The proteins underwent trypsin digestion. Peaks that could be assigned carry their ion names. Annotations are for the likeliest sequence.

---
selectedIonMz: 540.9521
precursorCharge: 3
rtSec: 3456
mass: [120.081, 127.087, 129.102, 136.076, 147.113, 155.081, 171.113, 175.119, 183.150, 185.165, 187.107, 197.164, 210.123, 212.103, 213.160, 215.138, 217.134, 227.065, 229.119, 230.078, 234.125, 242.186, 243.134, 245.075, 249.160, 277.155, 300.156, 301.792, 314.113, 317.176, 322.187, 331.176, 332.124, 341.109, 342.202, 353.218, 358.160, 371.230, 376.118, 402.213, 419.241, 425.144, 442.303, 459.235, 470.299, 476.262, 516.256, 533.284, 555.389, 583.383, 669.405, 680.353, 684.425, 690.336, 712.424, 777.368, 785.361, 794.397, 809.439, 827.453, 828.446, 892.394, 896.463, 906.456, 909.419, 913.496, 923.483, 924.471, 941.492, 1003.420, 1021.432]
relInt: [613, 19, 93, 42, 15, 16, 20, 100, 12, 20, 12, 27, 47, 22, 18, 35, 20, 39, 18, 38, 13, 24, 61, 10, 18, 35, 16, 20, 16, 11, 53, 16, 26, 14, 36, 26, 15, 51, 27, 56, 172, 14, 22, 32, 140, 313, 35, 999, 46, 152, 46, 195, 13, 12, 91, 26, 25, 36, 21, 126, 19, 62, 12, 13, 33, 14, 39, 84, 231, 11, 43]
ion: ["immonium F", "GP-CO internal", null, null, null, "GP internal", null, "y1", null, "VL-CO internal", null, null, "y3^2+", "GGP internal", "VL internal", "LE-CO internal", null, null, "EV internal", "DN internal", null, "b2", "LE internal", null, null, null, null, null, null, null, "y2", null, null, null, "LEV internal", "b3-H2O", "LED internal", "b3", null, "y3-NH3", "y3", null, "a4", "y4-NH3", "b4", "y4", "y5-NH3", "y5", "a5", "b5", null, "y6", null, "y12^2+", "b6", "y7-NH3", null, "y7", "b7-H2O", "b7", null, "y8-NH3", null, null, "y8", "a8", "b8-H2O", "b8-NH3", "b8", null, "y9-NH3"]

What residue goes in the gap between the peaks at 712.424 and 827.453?
The interval measures 115.029 and matches aspartate (D), residue mass 115.027.

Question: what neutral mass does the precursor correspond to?
1619.834 Da. Working: subtract the proton mass 1.00728 from the m/z, then multiply by 3.

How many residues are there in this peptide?
Number of residues: 14.

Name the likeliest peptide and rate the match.
KLEVLEDNFGGPFR
Match probability: 99%

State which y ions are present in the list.
y1, y2, y3, y4, y5, y6, y7, y8 and y12.